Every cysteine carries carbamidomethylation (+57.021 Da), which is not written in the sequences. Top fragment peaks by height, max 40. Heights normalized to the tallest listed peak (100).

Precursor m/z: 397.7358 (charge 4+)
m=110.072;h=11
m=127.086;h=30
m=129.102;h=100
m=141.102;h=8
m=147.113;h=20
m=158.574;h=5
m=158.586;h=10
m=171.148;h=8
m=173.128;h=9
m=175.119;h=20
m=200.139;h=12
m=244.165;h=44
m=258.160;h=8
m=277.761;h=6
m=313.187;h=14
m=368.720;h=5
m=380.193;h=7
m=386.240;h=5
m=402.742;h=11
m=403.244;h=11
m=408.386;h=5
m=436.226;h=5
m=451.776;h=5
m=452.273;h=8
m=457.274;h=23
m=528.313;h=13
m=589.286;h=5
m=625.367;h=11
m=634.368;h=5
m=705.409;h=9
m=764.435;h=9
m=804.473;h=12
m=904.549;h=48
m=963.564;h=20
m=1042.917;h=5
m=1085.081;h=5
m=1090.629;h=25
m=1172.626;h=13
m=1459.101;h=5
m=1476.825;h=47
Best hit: AKPVEKAAPAPAAAAPK
ID confidence: probable, 90%
PTMs: none; Molecular formula: C72H122N20O20; Monoisotopic mass: 1586.9144 Da; Intensity explained: 42%; Cleavages seen: 7 of 16; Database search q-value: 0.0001; Species: Escherichia coli; Neutral mass: 1586.914 Da
Assignments: 147.113 is y1 +K | 244.165 is y2 +P | 386.240 is y4 +AA | 457.274 is y5 +A | 528.313 is y6 +A | 625.367 is y7 +P | 313.187 is y7++ | 200.139 is b2 +AK | 963.564 is b10 | 129.102 is y1-H2O

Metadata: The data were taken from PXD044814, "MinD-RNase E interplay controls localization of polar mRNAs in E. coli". The origin of the sample is Escherichia coli. Recorded for this sample: strain: chi1488 (minicell-producing); material: minicells (cell poles); extract: anti-GFP pull-down of MS2-GFP-bound RNA, on-bead tryptic digest. Digestion of the proteins employed trypsin. Measured on Q Exactive Plus. Multiply charged fragments may be listed at their singly charged m/z, since the data were charge-deconvoluted.